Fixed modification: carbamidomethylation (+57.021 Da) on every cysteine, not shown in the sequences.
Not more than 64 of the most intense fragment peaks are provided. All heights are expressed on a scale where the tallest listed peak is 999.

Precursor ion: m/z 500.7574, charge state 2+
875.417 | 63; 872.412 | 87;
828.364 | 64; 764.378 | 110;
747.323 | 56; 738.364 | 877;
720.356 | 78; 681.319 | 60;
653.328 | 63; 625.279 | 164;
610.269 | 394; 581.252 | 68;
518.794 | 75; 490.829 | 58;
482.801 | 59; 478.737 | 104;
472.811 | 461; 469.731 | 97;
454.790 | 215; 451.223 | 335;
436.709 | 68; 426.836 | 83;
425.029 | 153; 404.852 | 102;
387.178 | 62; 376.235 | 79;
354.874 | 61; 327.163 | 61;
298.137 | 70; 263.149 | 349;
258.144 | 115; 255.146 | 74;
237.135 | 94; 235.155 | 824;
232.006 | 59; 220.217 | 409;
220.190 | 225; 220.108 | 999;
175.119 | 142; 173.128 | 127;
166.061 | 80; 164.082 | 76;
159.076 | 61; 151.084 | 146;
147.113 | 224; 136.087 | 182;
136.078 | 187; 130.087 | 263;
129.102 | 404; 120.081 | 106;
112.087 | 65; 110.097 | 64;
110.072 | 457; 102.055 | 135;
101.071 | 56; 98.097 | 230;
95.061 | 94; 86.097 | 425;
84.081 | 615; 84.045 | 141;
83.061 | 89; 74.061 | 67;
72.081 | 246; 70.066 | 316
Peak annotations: 147.11 = y1; 625.28 = y5; 738.36 = y6; 875.42 = y7; 263.15 = b2; 376.24 = b3; 129.10 = y1-H2O; 130.09 = y1-NH3; 258.14 = y2-H2O; 720.36 = y6-H2O; 98.10 = a1; 235.16 = a2; 72.08 = Imm-V; 84.05 = Imm-E-H2O; 84.08 = Imm-K-NH3; 86.10 = Imm-L/I; 102.06 = Imm-E; 110.07 = Imm-H; 136.08 = Imm-Y
Peptide matches:
#1 (+26)-VHIEYGEK 70%
#2 anything else 30%
Precursor neutral mass: 999.500 Da

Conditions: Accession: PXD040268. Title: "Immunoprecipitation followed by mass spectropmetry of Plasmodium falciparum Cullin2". Sample from Plasmodium falciparum 3D7. Proteins were cut into peptides with trypsin. The mass spectrometer used was Q Exactive HF, with HCD as the fragmentation method.